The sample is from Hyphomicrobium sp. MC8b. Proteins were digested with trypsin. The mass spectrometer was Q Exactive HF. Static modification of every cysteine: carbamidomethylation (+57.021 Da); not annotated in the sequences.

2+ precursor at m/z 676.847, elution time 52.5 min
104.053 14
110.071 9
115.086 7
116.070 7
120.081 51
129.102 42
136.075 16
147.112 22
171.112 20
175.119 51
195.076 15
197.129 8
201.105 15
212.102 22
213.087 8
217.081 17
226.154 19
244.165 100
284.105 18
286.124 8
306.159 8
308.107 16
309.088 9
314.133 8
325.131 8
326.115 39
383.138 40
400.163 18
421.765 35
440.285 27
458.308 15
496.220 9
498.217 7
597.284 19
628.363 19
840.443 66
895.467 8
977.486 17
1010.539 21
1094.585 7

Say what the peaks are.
[(147.11, "y1"), (244.17, "y2"), (440.29, "y4"), (628.36, "y6"), (840.44, "y8"), (1010.54, "y10"), (212.10, "b2"), (400.16, "b4"), (129.10, "y1-H2O"), (226.15, "y2-H2O"), (195.08, "b2-NH3"), (325.13, "b3-H2O"), (326.12, "b3-NH3"), (383.14, "b4-NH3"), (496.22, "b5-NH3"), (171.11, "internal GL"), (197.13, "internal PV"), (213.09, "internal PD"), (217.08, "internal DT"), (314.13, "internal PDT"), (498.22, "internal PDTSP"), (597.28, "internal PDTSPV"), (104.05, "immonium M")]

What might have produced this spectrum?
  NPMGLPDTSPVPK (prob. 99%)